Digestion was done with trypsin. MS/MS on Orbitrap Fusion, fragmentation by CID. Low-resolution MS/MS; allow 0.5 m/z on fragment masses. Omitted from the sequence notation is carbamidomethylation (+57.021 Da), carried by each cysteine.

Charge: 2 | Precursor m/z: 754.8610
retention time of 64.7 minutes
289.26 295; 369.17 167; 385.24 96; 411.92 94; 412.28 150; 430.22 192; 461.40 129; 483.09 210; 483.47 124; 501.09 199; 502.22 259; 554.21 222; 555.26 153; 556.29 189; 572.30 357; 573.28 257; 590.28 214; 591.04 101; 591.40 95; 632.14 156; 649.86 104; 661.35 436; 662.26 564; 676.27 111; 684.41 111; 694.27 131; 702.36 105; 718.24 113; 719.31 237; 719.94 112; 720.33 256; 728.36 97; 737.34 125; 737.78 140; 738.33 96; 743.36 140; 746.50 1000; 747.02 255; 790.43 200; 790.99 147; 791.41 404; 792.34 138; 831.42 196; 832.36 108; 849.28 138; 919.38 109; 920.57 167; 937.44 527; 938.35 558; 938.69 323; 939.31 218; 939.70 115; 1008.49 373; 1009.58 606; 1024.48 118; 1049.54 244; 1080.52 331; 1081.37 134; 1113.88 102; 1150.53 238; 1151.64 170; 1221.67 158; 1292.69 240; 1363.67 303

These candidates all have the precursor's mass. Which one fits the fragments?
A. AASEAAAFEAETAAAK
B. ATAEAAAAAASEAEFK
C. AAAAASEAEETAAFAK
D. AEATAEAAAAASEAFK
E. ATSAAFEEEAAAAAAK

Answer: A

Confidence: very high
Interpreted peaks:
| m/z | ion |
|---|---|
| 289.26 | y3 |
| 430.22 | b5 |
| 461.40 | y5 |
| 501.09 | b6 |
| 554.21 | b7-H2O |
| 572.30 | b7 |
| 590.28 | y6 |
| 661.35 | y7 |
| 719.31 | b8 |
| 790.43 | y8 |
| 919.38 | b10 |
| 937.44 | y9 |
| 1008.49 | y10 |
| 1150.53 | y12 |
| 1151.64 | y12 isotope |